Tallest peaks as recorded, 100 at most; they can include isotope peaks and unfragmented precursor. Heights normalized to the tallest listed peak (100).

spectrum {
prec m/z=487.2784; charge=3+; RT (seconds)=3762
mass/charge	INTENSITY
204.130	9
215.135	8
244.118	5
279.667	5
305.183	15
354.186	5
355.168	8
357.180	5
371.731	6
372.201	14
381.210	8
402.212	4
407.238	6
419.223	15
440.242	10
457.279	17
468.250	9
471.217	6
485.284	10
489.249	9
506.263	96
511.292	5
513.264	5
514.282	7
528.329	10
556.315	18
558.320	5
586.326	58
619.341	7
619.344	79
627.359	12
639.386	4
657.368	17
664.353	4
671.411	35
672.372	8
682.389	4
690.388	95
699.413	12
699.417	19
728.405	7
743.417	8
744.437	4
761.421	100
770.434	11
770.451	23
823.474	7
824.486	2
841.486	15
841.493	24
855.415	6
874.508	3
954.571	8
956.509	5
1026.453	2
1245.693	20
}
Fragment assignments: 215.135: b2, 305.183: y3, 357.180: internal NEI, 372.201: y8-H2O++, 381.210: y8++, 419.223: y4, 440.242: b4-NH3, 457.279: b4, 506.263: y5, 586.326: b5, 619.341: y6, 657.368: b13++, 671.411: a6, 672.372: y7-H2O, 682.389: b6-NH3, 690.388: y7, 699.413: b6, 743.417: y8-H2O, 761.421: y8, 770.434: b7, 823.474: b8-H2O, 841.486: b8, 874.508: y9, 954.571: b9, 1245.693: y12
What it could be:
- TIKNEIAALSNTGK (99%)
Mods: none; Elemental formula: C62H110N18O22; Theoretical neutral mass: 1458.8042 Da; Precursor mass error: +6.3 ppm; Bonds covered: 10 of 13; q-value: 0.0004

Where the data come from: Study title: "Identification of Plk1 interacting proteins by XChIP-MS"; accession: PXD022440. Species: Xenopus laevis. Recorded for this sample: material: chromatin immunoprecipitate from sperm nuclei replicated in egg extract; extract: formaldehyde cross-linked chromatin immunoprecipitation, in-gel tryptic digest. Proteins were digested with trypsin. MS instrument: TripleTOF 4600.